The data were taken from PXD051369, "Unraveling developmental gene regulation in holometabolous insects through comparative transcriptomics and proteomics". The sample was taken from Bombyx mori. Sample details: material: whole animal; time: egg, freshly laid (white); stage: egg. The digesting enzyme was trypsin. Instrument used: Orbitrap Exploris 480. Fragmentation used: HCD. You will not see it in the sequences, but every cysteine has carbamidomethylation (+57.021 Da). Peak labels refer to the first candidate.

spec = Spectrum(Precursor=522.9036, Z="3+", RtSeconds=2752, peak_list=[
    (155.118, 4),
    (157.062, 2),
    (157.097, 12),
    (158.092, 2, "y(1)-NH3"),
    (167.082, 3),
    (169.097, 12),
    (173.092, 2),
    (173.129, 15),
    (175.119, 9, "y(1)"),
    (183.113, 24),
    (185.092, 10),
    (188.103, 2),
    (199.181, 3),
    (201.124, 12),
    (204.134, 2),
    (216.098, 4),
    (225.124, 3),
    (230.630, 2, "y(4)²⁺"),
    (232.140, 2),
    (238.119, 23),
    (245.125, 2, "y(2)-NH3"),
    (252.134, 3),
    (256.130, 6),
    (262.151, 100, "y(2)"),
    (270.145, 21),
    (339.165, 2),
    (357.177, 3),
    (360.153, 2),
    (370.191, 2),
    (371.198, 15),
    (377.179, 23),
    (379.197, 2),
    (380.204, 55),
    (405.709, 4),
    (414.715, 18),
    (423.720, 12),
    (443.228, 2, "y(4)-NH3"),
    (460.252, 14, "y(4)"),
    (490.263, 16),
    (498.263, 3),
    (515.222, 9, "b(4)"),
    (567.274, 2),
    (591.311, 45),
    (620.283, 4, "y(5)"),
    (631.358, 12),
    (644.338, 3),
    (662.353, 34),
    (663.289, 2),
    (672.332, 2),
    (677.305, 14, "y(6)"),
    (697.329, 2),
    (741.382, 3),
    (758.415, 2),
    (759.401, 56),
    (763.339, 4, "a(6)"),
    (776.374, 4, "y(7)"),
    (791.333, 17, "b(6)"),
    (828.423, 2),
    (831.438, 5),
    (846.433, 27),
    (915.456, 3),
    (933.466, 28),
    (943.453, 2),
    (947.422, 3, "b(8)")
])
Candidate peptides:
#1 RQDDFEVGCPTSR 99%
Error: -0.2 ppm
Share of listed intensity explained: 25%
Bond coverage: 7 of 12
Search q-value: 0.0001
Species: Bombyx mori